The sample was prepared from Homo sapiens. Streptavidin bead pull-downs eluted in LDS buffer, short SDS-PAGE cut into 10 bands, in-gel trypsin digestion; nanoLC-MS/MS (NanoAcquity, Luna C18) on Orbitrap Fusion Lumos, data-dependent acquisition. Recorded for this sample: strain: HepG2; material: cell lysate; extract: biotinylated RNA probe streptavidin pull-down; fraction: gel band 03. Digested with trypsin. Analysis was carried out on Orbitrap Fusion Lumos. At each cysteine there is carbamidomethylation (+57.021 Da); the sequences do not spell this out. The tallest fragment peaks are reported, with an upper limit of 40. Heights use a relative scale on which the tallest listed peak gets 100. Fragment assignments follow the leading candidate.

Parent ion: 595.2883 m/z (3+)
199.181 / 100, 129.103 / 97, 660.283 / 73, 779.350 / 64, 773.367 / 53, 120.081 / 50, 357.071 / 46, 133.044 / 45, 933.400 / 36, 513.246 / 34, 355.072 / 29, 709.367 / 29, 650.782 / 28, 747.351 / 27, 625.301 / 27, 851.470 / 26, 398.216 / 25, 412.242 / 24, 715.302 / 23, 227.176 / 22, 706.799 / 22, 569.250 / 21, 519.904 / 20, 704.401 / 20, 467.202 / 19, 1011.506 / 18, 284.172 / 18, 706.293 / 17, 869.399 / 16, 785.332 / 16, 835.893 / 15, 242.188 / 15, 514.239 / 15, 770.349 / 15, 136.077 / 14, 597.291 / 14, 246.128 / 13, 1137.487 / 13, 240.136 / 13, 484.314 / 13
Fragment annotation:
284.172  y2
398.216  y3
513.246  y4
660.283  y5
773.367  y6
933.400  y7
467.202  y7++
1137.487  y9
569.250  y9++
650.782  y10++
715.302  y11++
779.350  y12++
519.904  y12+++
835.893  y13++
227.176  b2
484.314  b4
704.401  b6
851.470  b7
1011.506  b8
129.103  y1-H2O
709.367  y6-CH4SO
869.399  y7-CH4SO
706.293  y11-H2O++
747.351  y12-CH4SO++
770.349  y12-H2O++
199.181  a2
242.188  internal-LK
120.081  imm(F)
133.044  imm(C(cam))
136.077  imm(Y)
706.799  y11-H2O++ iso1
Call: LLKEYGFCIM(ox)DNHK - almost certain
Modified residues: oxidation on M10
Molecular formula: C79H122N20O23S2
Theoretical neutral mass: 1782.8433 Da
Precursor mass error: -0.1 ppm
Species: Homo sapiens